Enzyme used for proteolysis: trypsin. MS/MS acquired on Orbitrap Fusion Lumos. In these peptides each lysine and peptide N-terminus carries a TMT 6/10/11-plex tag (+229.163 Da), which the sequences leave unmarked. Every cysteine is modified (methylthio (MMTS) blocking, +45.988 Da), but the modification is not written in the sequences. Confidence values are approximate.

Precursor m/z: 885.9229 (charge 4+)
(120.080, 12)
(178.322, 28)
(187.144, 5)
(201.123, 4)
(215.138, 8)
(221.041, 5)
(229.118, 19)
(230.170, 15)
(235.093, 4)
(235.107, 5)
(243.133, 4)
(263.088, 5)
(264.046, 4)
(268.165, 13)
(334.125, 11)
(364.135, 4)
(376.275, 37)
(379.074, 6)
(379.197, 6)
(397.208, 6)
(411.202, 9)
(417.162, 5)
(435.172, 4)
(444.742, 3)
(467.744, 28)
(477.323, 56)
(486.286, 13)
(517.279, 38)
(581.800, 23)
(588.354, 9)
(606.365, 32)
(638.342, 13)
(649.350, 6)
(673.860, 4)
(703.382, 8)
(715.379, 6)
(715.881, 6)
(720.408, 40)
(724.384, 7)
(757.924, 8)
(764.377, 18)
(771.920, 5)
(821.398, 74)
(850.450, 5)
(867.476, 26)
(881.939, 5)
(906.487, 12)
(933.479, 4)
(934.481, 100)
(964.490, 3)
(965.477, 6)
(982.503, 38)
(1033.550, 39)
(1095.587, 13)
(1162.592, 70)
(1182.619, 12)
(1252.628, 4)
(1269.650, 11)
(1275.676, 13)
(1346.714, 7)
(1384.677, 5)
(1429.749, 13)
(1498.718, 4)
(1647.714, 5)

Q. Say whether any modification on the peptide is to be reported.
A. No reportable modification.

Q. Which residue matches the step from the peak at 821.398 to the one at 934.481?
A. For a gap of 113.083, the match is leucine or isoleucine (L/I), with residue mass 113.084.

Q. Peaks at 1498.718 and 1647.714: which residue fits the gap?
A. The match is cysteine (C) with methylthio (MMTS) blocking: gap 148.996, residue mass 148.997.

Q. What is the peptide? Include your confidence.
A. AGQYDGLVELATICALCNDSSLDFNETK, very strong, 99%

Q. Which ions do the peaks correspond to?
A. {"934.481": "b7", "821.398": "b6", "1162.592": "b9", "477.323": "y2", "720.408": "y4", "1033.550": "b8", "982.503": "y6", "376.275": "y1", "606.365": "y3", "867.476": "y5", "229.118": "internal-VE", "764.377": "b5", "230.170": "intact tag", "486.286": "b3", "1429.749": "b12-H2O", "1275.676": "b10", "1095.587": "y7", "120.080": "Imm-F", "1182.619": "y8", "906.487": "a7", "334.125": "internal-ICA", "1269.650": "y9", "588.354": "y3-H2O", "215.138": "internal-TI", "703.382": "y4-NH3", "1346.714": "b11", "379.074": "internal-CND", "965.477": "y6-NH3", "649.350": "b4", "187.144": "internal-TI-CO", "850.450": "y5-NH3", "263.088": "internal-IC", "1647.714": "y12", "1384.677": "y10", "221.041": "internal-CA", "435.172": "internal-ATIC", "1498.718": "y11", "243.133": "internal-EL", "201.123": "internal-SL", "364.135": "internal-TIC", "235.093": "internal-IC-CO", "1252.628": "y9-NH3", "264.046": "internal-CN", "964.490": "y6-H2O"}

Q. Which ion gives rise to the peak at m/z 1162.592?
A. Peak at m/z 1162.592, assigned b9: the first 9 residues (AGQYDGLVE), charge 1+.